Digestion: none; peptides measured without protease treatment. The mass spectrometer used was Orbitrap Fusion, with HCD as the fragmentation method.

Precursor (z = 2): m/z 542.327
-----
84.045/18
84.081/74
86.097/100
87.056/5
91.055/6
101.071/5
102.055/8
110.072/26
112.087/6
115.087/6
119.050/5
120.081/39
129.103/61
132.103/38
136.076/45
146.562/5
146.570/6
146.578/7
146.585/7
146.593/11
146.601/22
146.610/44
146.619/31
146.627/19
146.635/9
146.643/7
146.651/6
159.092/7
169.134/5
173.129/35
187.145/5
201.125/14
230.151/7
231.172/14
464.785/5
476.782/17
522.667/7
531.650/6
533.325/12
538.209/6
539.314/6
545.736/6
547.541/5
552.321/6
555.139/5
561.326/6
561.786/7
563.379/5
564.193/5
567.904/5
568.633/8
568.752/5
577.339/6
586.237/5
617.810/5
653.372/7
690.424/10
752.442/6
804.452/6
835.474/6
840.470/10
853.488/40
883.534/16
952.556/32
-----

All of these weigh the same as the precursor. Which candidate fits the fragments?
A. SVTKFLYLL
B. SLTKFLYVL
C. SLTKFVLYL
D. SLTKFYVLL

The answer is B, SLTKFLYVL. Count the b and y ions that match: 3 for A, 9 for B, 6 for C and 6 for D.

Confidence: confident, 99%
Fragment assignments: imm K-NH3 84.081, imm L/I 86.097, imm F 120.081, y_1 132.103, imm Y 136.076, a_2 173.129, b_2 201.125, TK internal 230.151, y_2 231.172, b_8 2+ 476.782, precursor-H2O 2+ 533.325, KFLY internal 552.321, b_5 577.339, b_6 690.424, b_7-H2O 835.474, b_7 853.488, y_7 883.534, b_8 952.556